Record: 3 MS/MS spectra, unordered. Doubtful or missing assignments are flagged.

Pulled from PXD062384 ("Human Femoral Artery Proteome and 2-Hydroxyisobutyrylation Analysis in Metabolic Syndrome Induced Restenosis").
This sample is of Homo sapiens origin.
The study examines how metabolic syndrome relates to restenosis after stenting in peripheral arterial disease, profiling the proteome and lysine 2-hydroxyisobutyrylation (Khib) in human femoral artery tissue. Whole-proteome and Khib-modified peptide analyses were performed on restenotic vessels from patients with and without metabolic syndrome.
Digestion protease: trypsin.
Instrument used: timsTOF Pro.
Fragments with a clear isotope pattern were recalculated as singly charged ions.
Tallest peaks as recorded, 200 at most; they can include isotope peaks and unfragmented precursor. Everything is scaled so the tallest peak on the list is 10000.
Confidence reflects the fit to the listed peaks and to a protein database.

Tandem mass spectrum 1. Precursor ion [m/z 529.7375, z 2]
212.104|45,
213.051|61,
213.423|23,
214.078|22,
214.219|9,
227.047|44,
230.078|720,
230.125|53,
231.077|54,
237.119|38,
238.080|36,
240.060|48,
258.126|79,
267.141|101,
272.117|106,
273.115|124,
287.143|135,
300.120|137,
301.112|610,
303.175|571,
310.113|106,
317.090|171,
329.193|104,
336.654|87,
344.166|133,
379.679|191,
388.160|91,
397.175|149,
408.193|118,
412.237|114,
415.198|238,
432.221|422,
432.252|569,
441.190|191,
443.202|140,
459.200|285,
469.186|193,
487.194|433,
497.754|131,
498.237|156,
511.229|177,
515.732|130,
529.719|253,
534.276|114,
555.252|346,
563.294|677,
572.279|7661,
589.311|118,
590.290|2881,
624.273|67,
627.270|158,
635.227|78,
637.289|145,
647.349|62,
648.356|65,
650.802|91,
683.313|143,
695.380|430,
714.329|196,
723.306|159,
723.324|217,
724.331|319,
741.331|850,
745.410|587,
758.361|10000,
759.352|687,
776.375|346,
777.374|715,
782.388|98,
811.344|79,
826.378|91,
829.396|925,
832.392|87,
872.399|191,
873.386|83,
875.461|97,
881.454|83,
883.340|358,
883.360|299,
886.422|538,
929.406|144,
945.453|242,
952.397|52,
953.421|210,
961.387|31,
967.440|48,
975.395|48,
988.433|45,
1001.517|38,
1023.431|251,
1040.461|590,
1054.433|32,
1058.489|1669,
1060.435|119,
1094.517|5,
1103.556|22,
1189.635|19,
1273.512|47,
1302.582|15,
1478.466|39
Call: DGGAWGT[-18.0106]EQR
Estimated probability: 85%
Theoretical neutral mass: 1057.4577 Da | Order not fixed by the main ion series: D1-G2, G6-T7, Q9-R10
Peak assignments:
* 303.175 = y2+
* 432.221 = y3+
* 572.279 = y5+
* 758.361 = y6+
* 379.679 = y6++
* 829.396 = y7+
* 415.198 = y7++
* 886.422 = y8+
* 230.078 = b3+
* 301.112 = b4+
* 487.194 = b5+
* 498.237 = y4-NH3+
* 555.252 = y5-NH3+
* 741.331 = y6-NH3+
* 469.186 = b5-H2O+
* 459.200 = a5+
* 258.126 = int. AW

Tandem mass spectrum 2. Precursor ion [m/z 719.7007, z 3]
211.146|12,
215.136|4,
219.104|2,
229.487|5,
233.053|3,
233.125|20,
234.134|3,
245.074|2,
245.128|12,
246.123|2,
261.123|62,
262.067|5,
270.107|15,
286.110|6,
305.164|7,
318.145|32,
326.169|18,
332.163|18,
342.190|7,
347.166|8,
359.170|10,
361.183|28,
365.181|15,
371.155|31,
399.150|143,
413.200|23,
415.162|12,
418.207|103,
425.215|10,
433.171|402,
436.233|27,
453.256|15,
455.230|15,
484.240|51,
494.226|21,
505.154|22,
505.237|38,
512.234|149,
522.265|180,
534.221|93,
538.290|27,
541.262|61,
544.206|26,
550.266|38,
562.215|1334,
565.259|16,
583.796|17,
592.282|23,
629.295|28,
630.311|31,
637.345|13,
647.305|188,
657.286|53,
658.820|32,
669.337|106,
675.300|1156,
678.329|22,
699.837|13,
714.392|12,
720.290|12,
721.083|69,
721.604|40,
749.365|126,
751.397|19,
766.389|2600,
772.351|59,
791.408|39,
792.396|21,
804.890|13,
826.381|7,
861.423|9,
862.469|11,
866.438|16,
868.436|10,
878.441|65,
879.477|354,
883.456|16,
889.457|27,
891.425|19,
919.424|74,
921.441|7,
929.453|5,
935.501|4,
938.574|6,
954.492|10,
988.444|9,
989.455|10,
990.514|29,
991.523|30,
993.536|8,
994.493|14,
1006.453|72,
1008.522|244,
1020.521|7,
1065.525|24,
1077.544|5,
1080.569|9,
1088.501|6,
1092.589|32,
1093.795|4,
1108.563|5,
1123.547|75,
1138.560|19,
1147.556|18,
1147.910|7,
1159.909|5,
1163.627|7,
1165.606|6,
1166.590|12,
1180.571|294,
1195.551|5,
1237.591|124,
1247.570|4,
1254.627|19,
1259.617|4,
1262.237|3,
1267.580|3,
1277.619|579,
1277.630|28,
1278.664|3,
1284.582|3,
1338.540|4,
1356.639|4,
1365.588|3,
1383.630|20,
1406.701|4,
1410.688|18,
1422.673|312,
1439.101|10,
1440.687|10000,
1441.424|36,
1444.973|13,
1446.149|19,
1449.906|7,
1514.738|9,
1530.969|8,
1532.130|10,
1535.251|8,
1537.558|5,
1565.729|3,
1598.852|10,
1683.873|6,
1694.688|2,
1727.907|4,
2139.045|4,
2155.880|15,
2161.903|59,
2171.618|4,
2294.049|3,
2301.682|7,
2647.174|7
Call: none found

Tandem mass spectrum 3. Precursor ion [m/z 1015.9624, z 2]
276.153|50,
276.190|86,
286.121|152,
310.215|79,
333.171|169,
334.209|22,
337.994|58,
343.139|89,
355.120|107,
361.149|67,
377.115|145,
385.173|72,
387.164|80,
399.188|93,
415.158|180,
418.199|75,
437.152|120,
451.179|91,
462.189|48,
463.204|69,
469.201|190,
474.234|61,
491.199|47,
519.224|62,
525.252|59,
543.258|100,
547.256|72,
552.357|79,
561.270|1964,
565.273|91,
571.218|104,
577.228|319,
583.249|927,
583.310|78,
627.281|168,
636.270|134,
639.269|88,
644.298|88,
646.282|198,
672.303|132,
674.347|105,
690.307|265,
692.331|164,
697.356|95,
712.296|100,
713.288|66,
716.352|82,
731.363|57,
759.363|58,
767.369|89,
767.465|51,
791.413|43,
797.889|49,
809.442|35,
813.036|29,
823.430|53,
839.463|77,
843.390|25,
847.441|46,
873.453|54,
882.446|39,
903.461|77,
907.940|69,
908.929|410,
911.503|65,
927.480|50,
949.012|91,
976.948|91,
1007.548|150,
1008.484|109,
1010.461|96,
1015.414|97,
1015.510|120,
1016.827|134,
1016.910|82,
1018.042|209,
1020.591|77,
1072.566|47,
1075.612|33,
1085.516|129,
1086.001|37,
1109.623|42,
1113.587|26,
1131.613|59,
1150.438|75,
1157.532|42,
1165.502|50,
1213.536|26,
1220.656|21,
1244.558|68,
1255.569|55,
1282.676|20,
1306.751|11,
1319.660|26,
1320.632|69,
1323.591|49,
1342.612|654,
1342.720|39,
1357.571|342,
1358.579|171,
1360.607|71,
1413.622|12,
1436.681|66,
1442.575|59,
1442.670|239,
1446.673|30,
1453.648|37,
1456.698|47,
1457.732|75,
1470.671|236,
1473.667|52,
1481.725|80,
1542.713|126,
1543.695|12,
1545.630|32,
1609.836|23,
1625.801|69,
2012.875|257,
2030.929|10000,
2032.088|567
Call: TDC[+57.0215]LSLPSFENAIPMGEK, carrying a sodium ion in place of a proton (+21.982 Da) at an undetermined site
Estimated probability: 40%
Peak assignments:
* 276.153 = y2+
* 333.171 = y3+
* 561.270 = y5+
* 674.347 = y6+
* 1010.461 = y9+
* 1157.532 = y10+
* 1244.558 = y11+
* 907.940 = y16++
* 377.115 = b3+
* 577.228 = b5+
* 690.307 = b6+
* 1357.571 = b12+
* 1470.671 = b13+
* 543.258 = y5-H2O+
* 1323.591 = y12-H2O+
* 1436.681 = y13-H2O+
* 672.303 = b6-H2O+
* 1453.648 = b13-NH3+
* 2030.929 = precursor+
* 1358.579 = b12+ isotope